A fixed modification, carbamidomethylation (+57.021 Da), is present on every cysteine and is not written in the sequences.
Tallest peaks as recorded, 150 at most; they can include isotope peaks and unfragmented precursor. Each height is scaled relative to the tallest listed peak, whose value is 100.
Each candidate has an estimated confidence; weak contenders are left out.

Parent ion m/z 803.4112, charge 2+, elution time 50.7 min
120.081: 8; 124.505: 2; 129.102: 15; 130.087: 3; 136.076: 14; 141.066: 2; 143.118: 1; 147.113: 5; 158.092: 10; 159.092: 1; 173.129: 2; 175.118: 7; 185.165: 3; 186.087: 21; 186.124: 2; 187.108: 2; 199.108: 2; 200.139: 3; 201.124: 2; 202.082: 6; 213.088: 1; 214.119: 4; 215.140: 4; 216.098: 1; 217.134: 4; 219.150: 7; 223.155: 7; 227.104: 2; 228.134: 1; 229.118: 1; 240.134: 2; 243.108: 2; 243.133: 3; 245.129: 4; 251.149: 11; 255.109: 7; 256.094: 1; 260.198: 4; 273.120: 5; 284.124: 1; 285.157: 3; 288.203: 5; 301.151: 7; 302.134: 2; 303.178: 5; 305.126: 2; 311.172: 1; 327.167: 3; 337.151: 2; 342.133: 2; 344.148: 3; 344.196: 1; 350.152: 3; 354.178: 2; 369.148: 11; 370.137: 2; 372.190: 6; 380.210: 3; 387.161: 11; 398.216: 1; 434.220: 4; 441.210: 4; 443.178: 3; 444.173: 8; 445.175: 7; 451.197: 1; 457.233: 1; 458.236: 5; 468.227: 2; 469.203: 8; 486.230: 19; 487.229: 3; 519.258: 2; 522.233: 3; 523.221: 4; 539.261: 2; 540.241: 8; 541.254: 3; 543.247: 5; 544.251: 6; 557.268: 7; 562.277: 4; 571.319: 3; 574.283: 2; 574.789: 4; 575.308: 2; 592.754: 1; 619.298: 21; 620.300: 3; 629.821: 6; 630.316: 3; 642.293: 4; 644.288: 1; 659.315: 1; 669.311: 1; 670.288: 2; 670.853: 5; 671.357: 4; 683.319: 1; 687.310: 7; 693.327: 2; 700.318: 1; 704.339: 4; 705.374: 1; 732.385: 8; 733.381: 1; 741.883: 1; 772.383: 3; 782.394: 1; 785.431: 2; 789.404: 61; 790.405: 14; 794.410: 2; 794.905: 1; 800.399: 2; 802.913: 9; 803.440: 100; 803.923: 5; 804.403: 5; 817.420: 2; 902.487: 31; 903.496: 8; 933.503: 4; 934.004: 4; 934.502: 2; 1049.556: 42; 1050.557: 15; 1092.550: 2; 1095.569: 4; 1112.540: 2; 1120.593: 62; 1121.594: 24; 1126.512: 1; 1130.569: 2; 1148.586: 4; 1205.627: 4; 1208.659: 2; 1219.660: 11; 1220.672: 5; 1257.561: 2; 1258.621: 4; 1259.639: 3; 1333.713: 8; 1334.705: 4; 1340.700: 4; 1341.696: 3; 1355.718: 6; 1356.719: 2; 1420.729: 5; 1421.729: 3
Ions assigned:
- 175.118: y1
- 303.178: y3
- 434.220: y4
- 562.277: y5
- 619.298: y6
- 732.385: y7
- 789.404: y8
- 902.487: y9
- 1049.556: y10
- 1120.593: y11
- 1219.660: y12
- 1333.713: y13
- 1420.729: y14
- 186.087: b2
- 273.120: b3
- 387.161: b4
- 486.230: b5
- 557.268: b6
- 704.339: b7
- 817.420: b8
- 772.383: y8-NH3
- 255.109: b3-H2O
- 256.094: b3-NH3
- 369.148: b4-H2O
- 370.137: b4-NH3
- 469.203: b5-NH3
- 539.261: b6-H2O
- 540.241: b6-NH3
- 687.310: b7-NH3
- 800.399: b8-NH3
- 158.092: a2
- 458.236: a5
- 794.410: precursor-H2O++
- 186.124: int. NV-CO
- 202.082: int. SN
- 214.119: int. NV
- 228.134: int. GIG
- 285.157: int. NVA
- 301.151: int. SNV
- 372.190: int. ASNV
- 120.081: imm. F
- 487.229: b5 isotope
- 620.300: y6 isotope
- 790.405: y8 isotope
- 794.905: precursor-H2O++ isotope
- 903.496: y9 isotope
- 1050.557: y10 isotope
- 1121.594: y11 isotope
- 1220.672: y12 isotope
- 1334.705: y13 isotope
- 1421.729: y14 isotope
Candidate: NASNVAFIGIGQMGAR (0.99)
Mods: none | Chemical formula: C68H112N22O21S | Calculated monoisotopic mass: 1604.8093 Da | Protein match: 3-hydroxyisobutyrate dehydrogenase (PSYICH_LOCUS6988, A0A9P0GDR8) | Species: Psylliodes chrysocephalus | Order taken from the database: N1-A2, G14-A15

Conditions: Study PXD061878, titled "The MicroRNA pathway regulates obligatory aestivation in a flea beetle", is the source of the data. Organism(s): Psylliodes chrysocephalus. Conditions of this sample: material: whole body, adult females (pool of 4). Digestion enzyme: trypsin. Acquisition details: instrument Q Exactive, fragmentation HCD.